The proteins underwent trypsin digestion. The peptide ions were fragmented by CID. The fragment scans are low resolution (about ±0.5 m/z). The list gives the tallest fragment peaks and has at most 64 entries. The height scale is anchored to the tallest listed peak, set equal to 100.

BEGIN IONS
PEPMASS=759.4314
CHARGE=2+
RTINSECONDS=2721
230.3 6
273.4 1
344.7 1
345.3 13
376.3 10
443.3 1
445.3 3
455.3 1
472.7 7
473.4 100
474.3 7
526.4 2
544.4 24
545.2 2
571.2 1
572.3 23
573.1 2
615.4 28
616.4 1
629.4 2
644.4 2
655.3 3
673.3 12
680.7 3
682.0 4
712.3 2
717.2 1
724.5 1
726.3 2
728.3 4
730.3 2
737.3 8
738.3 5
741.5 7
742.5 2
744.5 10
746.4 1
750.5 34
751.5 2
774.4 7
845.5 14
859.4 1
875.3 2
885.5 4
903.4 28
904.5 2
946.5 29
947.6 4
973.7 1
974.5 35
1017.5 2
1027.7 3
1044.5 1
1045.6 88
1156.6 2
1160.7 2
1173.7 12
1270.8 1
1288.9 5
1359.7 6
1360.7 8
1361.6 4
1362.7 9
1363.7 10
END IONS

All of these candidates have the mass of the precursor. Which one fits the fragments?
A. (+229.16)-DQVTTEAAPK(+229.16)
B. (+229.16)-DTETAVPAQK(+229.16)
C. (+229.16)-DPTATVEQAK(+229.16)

(A)

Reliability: very high
Fragment annotation: 473.4 [y2], 1045.6 [y8], 974.5 [b7], 750.5 [precursor-H2O²⁺], 946.5 [y7], 903.4 [b6], 615.4 [y4], 544.4 [y3 or a3], 572.3 [b3], 845.5 [y6], 345.3 [b1], 1173.7 [y9], 673.3 [b4], 744.5 [y5], 376.3 [y1], 474.3 [y2+i], 774.4 [b5], 885.5 [b6-H2O], 947.6 [y7+i], 445.3 [a2], 655.3 [b4-H2O], 904.5 [b6+i], 573.1 [b3+i], 1017.5 [a8], 526.4 [y3-H2O], 1156.6 [y9-NH3], 616.4 [y4+i]